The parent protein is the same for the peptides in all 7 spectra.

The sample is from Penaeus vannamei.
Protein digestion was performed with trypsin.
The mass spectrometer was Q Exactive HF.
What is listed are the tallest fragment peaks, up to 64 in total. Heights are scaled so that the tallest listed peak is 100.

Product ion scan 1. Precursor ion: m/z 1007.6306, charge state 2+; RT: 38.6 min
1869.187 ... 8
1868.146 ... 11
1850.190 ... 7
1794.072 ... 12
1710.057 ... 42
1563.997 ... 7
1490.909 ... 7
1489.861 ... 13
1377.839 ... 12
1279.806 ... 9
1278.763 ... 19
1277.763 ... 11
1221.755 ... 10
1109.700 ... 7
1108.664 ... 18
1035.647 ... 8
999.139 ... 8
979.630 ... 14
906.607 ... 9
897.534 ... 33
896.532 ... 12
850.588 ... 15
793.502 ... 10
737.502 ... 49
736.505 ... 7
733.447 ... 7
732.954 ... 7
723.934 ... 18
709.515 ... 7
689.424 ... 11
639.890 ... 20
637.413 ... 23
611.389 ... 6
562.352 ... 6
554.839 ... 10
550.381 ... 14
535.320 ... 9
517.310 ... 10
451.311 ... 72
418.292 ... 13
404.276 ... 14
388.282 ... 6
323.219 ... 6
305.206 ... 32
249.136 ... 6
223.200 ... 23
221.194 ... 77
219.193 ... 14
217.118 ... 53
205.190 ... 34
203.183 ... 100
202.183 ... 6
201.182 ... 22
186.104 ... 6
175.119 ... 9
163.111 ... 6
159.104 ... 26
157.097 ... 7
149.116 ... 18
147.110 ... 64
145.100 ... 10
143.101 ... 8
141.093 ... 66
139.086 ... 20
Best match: [+304.2054]-K[+304.2054]LEELGVSVK[+304.2054]
How sure: very high
Other contenders: none close
Assigned peaks:
1869.187 ... 8 <?>
1868.146 ... 11 <?>
1850.190 ... 7 <?>
1794.072 ... 12 <?>
1710.057 ... 42 <?>
1563.997 ... 7 <?>
1490.909 ... 7 <?>
1489.861 ... 13 <?>
1377.839 ... 12 <b7>
1279.806 ... 9 <?>
1278.763 ... 19 <b6>
1277.763 ... 11 <y9>
1221.755 ... 10 <b5>
1109.700 ... 7 <?>
1108.664 ... 18 <b4>
1035.647 ... 8 <y7>
999.139 ... 8 <?>
979.630 ... 14 <b3>
906.607 ... 9 <?>
897.534 ... 33 <?>
896.532 ... 12 <?>
850.588 ... 15 <b2>
793.502 ... 10 <y5>
737.502 ... 49 <b1>
736.505 ... 7 <?>
733.447 ... 7 <?>
732.954 ... 7 <b8^2>
723.934 ... 18 <b8-H2O^2>
709.515 ... 7 <a1>
689.424 ... 11 <b7^2>
639.890 ... 20 <b6^2>
637.413 ... 23 <y3>
611.389 ... 6 <b5^2>
562.352 ... 6 <?>
554.839 ... 10 <?>
550.381 ... 14 <y2>
535.320 ... 9 <?>
517.310 ... 10 <?>
451.311 ... 72 <y1>
418.292 ... 13 <?>
404.276 ... 14 <?>
388.282 ... 6 <?>
323.219 ... 6 <?>
305.206 ... 32 <?>
249.136 ... 6 <?>
223.200 ... 23 <?>
221.194 ... 77 <?>
219.193 ... 14 <?>
217.118 ... 53 <?>
205.190 ... 34 <?>
203.183 ... 100 <?>
202.183 ... 6 <?>
201.182 ... 22 <?>
186.104 ... 6 <?>
175.119 ... 9 <?>
163.111 ... 6 <?>
159.104 ... 26 <?>
157.097 ... 7 <?>
149.116 ... 18 <?>
147.110 ... 64 <?>
145.100 ... 10 <?>
143.101 ... 8 <?>
141.093 ... 66 <?>
139.086 ... 20 <?>

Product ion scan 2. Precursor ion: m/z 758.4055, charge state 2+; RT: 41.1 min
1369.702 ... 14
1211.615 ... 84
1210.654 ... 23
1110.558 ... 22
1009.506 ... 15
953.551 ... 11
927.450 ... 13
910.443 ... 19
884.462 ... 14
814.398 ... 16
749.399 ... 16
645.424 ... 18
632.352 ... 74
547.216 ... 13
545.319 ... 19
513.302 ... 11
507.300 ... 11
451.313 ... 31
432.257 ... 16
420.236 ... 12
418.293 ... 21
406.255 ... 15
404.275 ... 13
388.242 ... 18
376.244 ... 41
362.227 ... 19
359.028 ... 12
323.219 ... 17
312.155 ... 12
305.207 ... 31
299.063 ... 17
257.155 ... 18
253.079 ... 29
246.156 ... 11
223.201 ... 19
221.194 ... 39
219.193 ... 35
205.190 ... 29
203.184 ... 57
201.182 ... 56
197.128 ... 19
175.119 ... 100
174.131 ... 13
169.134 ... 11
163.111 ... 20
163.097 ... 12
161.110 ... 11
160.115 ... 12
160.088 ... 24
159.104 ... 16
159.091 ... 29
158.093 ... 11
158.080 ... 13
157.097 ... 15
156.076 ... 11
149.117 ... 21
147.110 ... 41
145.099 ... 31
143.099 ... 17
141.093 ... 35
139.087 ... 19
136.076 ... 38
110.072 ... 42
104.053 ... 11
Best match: [+304.2054]-TTVYDTWVAR
How sure: very high
Other contenders: none close
Assigned peaks:
1369.702 ... 14 <?>
1211.615 ... 84 <?>
1210.654 ... 23 <?>
1110.558 ... 22 <y9>
1009.506 ... 15 <y8>
953.551 ... 11 <?>
927.450 ... 13 <?>
910.443 ... 19 <y7>
884.462 ... 14 <b5>
814.398 ... 16 <?>
749.399 ... 16 <parent-H2O^2>
645.424 ... 18 <?>
632.352 ... 74 <y5>
547.216 ... 13 <?>
545.319 ... 19 <?>
513.302 ... 11 <?>
507.300 ... 11 <b2>
451.313 ... 31 <?>
432.257 ... 16 <?>
420.236 ... 12 <?>
418.293 ... 21 <?>
406.255 ... 15 <b1>
404.275 ... 13 <?>
388.242 ... 18 <?>
376.244 ... 41 <?>
362.227 ... 19 <?>
359.028 ... 12 <?>
323.219 ... 17 <?>
312.155 ... 12 <?>
305.207 ... 31 <?>
299.063 ... 17 <?>
257.155 ... 18 <?>
253.079 ... 29 <?>
246.156 ... 11 <y2>
223.201 ... 19 <?>
221.194 ... 39 <?>
219.193 ... 35 <?>
205.190 ... 29 <?>
203.184 ... 57 <?>
201.182 ... 56 <?>
197.128 ... 19 <?>
175.119 ... 100 <y1>
174.131 ... 13 <?>
169.134 ... 11 <?>
163.111 ... 20 <?>
163.097 ... 12 <?>
161.110 ... 11 <?>
160.115 ... 12 <?>
160.088 ... 24 <?>
159.104 ... 16 <?>
159.091 ... 29 <immonium W>
158.093 ... 11 <y1-NH3>
158.080 ... 13 <?>
157.097 ... 15 <?>
156.076 ... 11 <?>
149.117 ... 21 <?>
147.110 ... 41 <?>
145.099 ... 31 <?>
143.099 ... 17 <?>
141.093 ... 35 <?>
139.087 ... 19 <?>
136.076 ... 38 <immonium Y>
110.072 ... 42 <?>
104.053 ... 11 <?>

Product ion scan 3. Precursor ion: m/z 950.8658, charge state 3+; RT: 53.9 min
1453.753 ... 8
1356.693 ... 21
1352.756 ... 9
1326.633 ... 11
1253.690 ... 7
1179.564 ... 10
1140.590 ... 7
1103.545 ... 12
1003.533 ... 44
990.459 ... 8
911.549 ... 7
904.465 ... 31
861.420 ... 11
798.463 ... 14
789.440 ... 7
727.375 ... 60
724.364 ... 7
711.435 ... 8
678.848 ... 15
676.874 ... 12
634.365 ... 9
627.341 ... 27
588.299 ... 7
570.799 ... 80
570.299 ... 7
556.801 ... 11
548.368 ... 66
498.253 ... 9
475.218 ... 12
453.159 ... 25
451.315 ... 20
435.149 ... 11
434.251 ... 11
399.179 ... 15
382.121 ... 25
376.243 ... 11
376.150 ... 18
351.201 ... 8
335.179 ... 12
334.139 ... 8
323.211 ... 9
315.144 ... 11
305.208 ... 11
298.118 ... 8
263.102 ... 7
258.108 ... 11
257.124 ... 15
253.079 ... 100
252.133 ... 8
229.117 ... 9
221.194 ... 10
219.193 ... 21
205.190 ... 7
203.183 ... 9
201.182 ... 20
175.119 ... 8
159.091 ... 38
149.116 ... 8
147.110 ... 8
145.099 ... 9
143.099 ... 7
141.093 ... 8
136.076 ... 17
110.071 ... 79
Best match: [+304.2054]-AQGLDDVHLVPYDVLLSYPK[+304.2054]
How sure: very high
Other contenders: none close
Assigned peaks:
1453.753 ... 8 <?>
1356.693 ... 21 <?>
1352.756 ... 9 <b10>
1326.633 ... 11 <?>
1253.690 ... 7 <b9>
1179.564 ... 10 <?>
1140.590 ... 7 <b8>
1103.545 ... 12 <?>
1003.533 ... 44 <b7>
990.459 ... 8 <?>
911.549 ... 7 <y5>
904.465 ... 31 <b6>
861.420 ... 11 <?>
798.463 ... 14 <y4>
789.440 ... 7 <b5>
727.375 ... 60 <?>
724.364 ... 7 <?>
711.435 ... 8 <y3>
678.848 ... 15 <?>
676.874 ... 12 <b10^2>
634.365 ... 9 <?>
627.341 ... 27 <b9^2>
588.299 ... 7 <int. PYDVL>
570.799 ... 80 <b8^2>
570.299 ... 7 <?>
556.801 ... 11 <?>
548.368 ... 66 <y2>
498.253 ... 9 <?>
475.218 ... 12 <int. VPYD>
453.159 ... 25 <?>
451.315 ... 20 <y1>
435.149 ... 11 <?>
434.251 ... 11 <?>
399.179 ... 15 <?>
382.121 ... 25 <?>
376.243 ... 11 <b1>
376.150 ... 18 <int. PYD>
351.201 ... 8 <?>
335.179 ... 12 <?>
334.139 ... 8 <?>
323.211 ... 9 <?>
315.144 ... 11 <?>
305.208 ... 11 <?>
298.118 ... 8 <?>
263.102 ... 7 <?>
258.108 ... 11 <?>
257.124 ... 15 <?>
253.079 ... 100 <?>
252.133 ... 8 <?>
229.117 ... 9 <?>
221.194 ... 10 <?>
219.193 ... 21 <?>
205.190 ... 7 <?>
203.183 ... 9 <?>
201.182 ... 20 <?>
175.119 ... 8 <?>
159.091 ... 38 <?>
149.116 ... 8 <?>
147.110 ... 8 <?>
145.099 ... 9 <?>
143.099 ... 7 <?>
141.093 ... 8 <?>
136.076 ... 17 <immonium Y>
110.071 ... 79 <immonium H>

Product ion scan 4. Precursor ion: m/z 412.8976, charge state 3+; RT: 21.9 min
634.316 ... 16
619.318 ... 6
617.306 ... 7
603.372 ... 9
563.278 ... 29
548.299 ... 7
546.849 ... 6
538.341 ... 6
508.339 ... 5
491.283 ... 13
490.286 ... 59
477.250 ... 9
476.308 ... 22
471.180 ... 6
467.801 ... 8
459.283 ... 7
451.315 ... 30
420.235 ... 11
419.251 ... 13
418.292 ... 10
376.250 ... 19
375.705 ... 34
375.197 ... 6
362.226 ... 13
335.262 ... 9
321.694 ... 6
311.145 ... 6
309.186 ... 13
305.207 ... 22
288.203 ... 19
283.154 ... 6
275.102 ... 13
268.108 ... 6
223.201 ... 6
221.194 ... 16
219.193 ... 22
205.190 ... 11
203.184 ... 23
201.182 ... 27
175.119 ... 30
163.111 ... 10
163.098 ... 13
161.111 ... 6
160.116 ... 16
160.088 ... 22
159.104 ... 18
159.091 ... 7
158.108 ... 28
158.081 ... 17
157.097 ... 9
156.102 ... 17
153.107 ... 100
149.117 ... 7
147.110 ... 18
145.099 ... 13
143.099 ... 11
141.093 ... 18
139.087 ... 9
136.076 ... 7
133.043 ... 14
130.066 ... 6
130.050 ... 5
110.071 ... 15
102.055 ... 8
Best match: [+304.2054]-ANIASTAER
How sure: very high
Other contenders: none close
Assigned peaks:
634.316 ... 16 <y6>
619.318 ... 6 <?>
617.306 ... 7 <?>
603.372 ... 9 <b3>
563.278 ... 29 <y5>
548.299 ... 7 <?>
546.849 ... 6 <?>
538.341 ... 6 <?>
508.339 ... 5 <?>
491.283 ... 13 <?>
490.286 ... 59 <b2>
477.250 ... 9 <?>
476.308 ... 22 <?>
471.180 ... 6 <?>
467.801 ... 8 <?>
459.283 ... 7 <?>
451.315 ... 30 <?>
420.235 ... 11 <?>
419.251 ... 13 <?>
418.292 ... 10 <?>
376.250 ... 19 <b1>
375.705 ... 34 <?>
375.197 ... 6 <y3>
362.226 ... 13 <?>
335.262 ... 9 <?>
321.694 ... 6 <?>
311.145 ... 6 <?>
309.186 ... 13 <?>
305.207 ... 22 <?>
288.203 ... 19 <?>
283.154 ... 6 <?>
275.102 ... 13 <?>
268.108 ... 6 <?>
223.201 ... 6 <?>
221.194 ... 16 <?>
219.193 ... 22 <?>
205.190 ... 11 <?>
203.184 ... 23 <?>
201.182 ... 27 <?>
175.119 ... 30 <y1>
163.111 ... 10 <?>
163.098 ... 13 <?>
161.111 ... 6 <?>
160.116 ... 16 <?>
160.088 ... 22 <?>
159.104 ... 18 <?>
159.091 ... 7 <?>
158.108 ... 28 <?>
158.081 ... 17 <?>
157.097 ... 9 <?>
156.102 ... 17 <?>
153.107 ... 100 <?>
149.117 ... 7 <?>
147.110 ... 18 <?>
145.099 ... 13 <?>
143.099 ... 11 <?>
141.093 ... 18 <?>
139.087 ... 9 <?>
136.076 ... 7 <?>
133.043 ... 14 <?>
130.066 ... 6 <?>
130.050 ... 5 <?>
110.071 ... 15 <?>
102.055 ... 8 <immonium E>

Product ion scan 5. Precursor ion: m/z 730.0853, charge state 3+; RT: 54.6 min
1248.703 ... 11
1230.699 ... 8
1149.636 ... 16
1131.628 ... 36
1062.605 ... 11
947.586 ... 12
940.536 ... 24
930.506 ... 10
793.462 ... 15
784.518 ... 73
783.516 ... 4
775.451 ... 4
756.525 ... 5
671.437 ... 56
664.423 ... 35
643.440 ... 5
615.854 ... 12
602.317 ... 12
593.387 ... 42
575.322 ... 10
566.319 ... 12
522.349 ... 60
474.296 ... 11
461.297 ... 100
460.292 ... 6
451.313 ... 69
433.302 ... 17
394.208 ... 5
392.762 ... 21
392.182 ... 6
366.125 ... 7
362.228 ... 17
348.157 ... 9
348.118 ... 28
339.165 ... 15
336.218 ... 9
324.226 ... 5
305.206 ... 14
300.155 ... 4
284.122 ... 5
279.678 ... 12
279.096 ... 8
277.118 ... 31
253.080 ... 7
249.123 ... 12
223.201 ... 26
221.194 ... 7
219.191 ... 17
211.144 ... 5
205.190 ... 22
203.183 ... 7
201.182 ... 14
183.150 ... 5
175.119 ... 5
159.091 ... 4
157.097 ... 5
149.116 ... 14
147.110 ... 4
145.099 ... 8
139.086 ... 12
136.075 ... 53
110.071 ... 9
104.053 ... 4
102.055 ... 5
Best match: [+304.2054]-GVPLLYDSVFEAAAK[+304.2054]
How sure: very high
Other contenders: none close
Assigned peaks:
1248.703 ... 11 <b9>
1230.699 ... 8 <b9-H2O>
1149.636 ... 16 <b8>
1131.628 ... 36 <b8-H2O>
1062.605 ... 11 <b7>
947.586 ... 12 <b6>
940.536 ... 24 <y6>
930.506 ... 10 <?>
793.462 ... 15 <y5>
784.518 ... 73 <b5>
783.516 ... 4 <?>
775.451 ... 4 <y5-H2O>
756.525 ... 5 <a5>
671.437 ... 56 <b4>
664.423 ... 35 <y4>
643.440 ... 5 <a4>
615.854 ... 12 <?>
602.317 ... 12 <int. PLLYD>
593.387 ... 42 <y3>
575.322 ... 10 <?>
566.319 ... 12 <?>
522.349 ... 60 <y2>
474.296 ... 11 <?>
461.297 ... 100 <b2>
460.292 ... 6 <?>
451.313 ... 69 <y1>
433.302 ... 17 <a2>
394.208 ... 5 <?>
392.762 ... 21 <?>
392.182 ... 6 <?>
366.125 ... 7 <int. YDS>
362.228 ... 17 <b1>
348.157 ... 9 <?>
348.118 ... 28 <int. YDS-H2O>
339.165 ... 15 <?>
336.218 ... 9 <?>
324.226 ... 5 <int. PLL>
305.206 ... 14 <?>
300.155 ... 4 <?>
284.122 ... 5 <?>
279.678 ... 12 <?>
279.096 ... 8 <int. YD>
277.118 ... 31 <int. FE>
253.080 ... 7 <?>
249.123 ... 12 <int. FE-CO>
223.201 ... 26 <?>
221.194 ... 7 <?>
219.191 ... 17 <?>
211.144 ... 5 <int. PL>
205.190 ... 22 <?>
203.183 ... 7 <?>
201.182 ... 14 <?>
183.150 ... 5 <?>
175.119 ... 5 <?>
159.091 ... 4 <?>
157.097 ... 5 <?>
149.116 ... 14 <?>
147.110 ... 4 <?>
145.099 ... 8 <?>
139.086 ... 12 <?>
136.075 ... 53 <immonium Y>
110.071 ... 9 <?>
104.053 ... 4 <?>
102.055 ... 5 <immonium E>

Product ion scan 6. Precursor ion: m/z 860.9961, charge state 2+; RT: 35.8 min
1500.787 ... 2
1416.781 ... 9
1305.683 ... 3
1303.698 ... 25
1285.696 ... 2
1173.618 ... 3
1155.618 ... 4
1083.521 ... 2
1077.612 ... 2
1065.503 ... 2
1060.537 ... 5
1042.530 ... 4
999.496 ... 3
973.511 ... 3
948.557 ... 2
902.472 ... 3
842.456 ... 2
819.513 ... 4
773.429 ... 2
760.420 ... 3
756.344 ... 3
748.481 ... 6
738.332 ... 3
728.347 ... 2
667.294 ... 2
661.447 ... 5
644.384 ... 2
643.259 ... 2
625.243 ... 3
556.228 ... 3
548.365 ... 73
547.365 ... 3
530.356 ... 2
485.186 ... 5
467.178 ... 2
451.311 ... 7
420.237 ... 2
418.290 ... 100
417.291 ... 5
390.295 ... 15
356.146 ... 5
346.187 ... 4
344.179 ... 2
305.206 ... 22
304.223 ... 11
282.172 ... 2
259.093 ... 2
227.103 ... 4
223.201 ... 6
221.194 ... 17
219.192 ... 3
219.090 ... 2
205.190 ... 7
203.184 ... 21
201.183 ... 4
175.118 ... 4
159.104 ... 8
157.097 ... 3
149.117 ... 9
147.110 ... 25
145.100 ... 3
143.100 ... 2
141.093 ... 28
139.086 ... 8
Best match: [+304.2054]-LPEEEASLPK[+304.2054]
How sure: very high
Other contenders: none close
Assigned peaks:
1500.787 ... 2 <?>
1416.781 ... 9 <?>
1305.683 ... 3 <?>
1303.698 ... 25 <y9>
1285.696 ... 2 <y9-H2O>
1173.618 ... 3 <b8>
1155.618 ... 4 <b8-H2O>
1083.521 ... 2 <?>
1077.612 ... 2 <y7>
1065.503 ... 2 <?>
1060.537 ... 5 <b7>
1042.530 ... 4 <b7-H2O>
999.496 ... 3 <?>
973.511 ... 3 <b6>
948.557 ... 2 <y6>
902.472 ... 3 <b5>
842.456 ... 2 <?>
819.513 ... 4 <y5>
773.429 ... 2 <b4>
760.420 ... 3 <?>
756.344 ... 3 <?>
748.481 ... 6 <y4>
738.332 ... 3 <?>
728.347 ... 2 <?>
667.294 ... 2 <?>
661.447 ... 5 <y3>
644.384 ... 2 <b3>
643.259 ... 2 <?>
625.243 ... 3 <?>
556.228 ... 3 <?>
548.365 ... 73 <y2>
547.365 ... 3 <?>
530.356 ... 2 <y2-H2O>
485.186 ... 5 <int. PEEE>
467.178 ... 2 <?>
451.311 ... 7 <y1>
420.237 ... 2 <?>
418.290 ... 100 <b1>
417.291 ... 5 <?>
390.295 ... 15 <a1>
356.146 ... 5 <?>
346.187 ... 4 <?>
344.179 ... 2 <?>
305.206 ... 22 <?>
304.223 ... 11 <?>
282.172 ... 2 <?>
259.093 ... 2 <?>
227.103 ... 4 <?>
223.201 ... 6 <?>
221.194 ... 17 <?>
219.192 ... 3 <?>
219.090 ... 2 <?>
205.190 ... 7 <?>
203.184 ... 21 <?>
201.183 ... 4 <?>
175.118 ... 4 <?>
159.104 ... 8 <?>
157.097 ... 3 <?>
149.117 ... 9 <?>
147.110 ... 25 <?>
145.100 ... 3 <?>
143.100 ... 2 <?>
141.093 ... 28 <?>
139.086 ... 8 <?>

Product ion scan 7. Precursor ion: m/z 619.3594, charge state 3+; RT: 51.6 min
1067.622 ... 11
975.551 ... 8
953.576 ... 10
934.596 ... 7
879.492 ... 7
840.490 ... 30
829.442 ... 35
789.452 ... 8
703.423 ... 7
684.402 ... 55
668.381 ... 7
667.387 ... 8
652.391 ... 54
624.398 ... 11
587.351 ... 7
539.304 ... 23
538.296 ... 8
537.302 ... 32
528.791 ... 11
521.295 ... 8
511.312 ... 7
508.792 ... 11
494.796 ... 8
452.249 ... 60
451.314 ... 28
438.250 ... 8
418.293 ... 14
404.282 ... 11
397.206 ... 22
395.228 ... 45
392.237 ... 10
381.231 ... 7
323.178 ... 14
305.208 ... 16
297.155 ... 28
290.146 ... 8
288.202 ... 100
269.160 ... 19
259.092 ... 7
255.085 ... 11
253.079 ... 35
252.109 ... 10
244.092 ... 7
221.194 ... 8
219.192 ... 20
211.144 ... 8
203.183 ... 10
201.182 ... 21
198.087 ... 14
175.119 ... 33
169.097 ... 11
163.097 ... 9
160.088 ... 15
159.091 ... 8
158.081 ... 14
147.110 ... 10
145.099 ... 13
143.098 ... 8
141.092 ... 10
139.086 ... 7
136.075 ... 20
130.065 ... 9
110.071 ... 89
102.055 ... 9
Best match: [+304.2054]-SFLHNLGVPALDIR
How sure: very high
Other contenders: none close
Assigned peaks:
1067.622 ... 11 <y10>
975.551 ... 8 <?>
953.576 ... 10 <y9>
934.596 ... 7 <?>
879.492 ... 7 <?>
840.490 ... 30 <y8>
829.442 ... 35 <?>
789.452 ... 8 <b4>
703.423 ... 7 <?>
684.402 ... 55 <y6>
668.381 ... 7 <?>
667.387 ... 8 <y6-NH3>
652.391 ... 54 <b3>
624.398 ... 11 <a3>
587.351 ... 7 <y5>
539.304 ... 23 <b2>
538.296 ... 8 <?>
537.302 ... 32 <b7^2>
528.791 ... 11 <b7-NH3^2>
521.295 ... 8 <b2-H2O>
511.312 ... 7 <a2>
508.792 ... 11 <b6^2>
494.796 ... 8 <?>
452.249 ... 60 <b5^2>
451.314 ... 28 <?>
438.250 ... 8 <?>
418.293 ... 14 <?>
404.282 ... 11 <?>
397.206 ... 22 <int. PALD>
395.228 ... 45 <b4^2>
392.237 ... 10 <b1>
381.231 ... 7 <?>
323.178 ... 14 <?>
305.208 ... 16 <?>
297.155 ... 28 <?>
290.146 ... 8 <?>
288.202 ... 100 <y2>
269.160 ... 19 <?>
259.092 ... 7 <?>
255.085 ... 11 <?>
253.079 ... 35 <?>
252.109 ... 10 <int. HN>
244.092 ... 7 <?>
221.194 ... 8 <?>
219.192 ... 20 <?>
211.144 ... 8 <?>
203.183 ... 10 <?>
201.182 ... 21 <?>
198.087 ... 14 <?>
175.119 ... 33 <y1>
169.097 ... 11 <int. PA>
163.097 ... 9 <?>
160.088 ... 15 <?>
159.091 ... 8 <?>
158.081 ... 14 <?>
147.110 ... 10 <?>
145.099 ... 13 <?>
143.098 ... 8 <?>
141.092 ... 10 <?>
139.086 ... 7 <?>
136.075 ... 20 <?>
130.065 ... 9 <?>
110.071 ... 89 <immonium H>
102.055 ... 9 <?>

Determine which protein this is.
glutamate carboxypeptidase II (C7M84_003149, A0A423TNU3).

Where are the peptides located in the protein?
AQGLDDVHLVPYDVLLSYPK (111-130), KLEELGVSVK (197-206), ANIASTAER (220-228), LPEEEASLPK (289-298), GVPLLYDSVFEAAAK (471-485), TTVYDTWVAR (499-508), SFLHNLGVPALDIR (531-544).

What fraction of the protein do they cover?
12% of the sequence (88 out of 755 residues).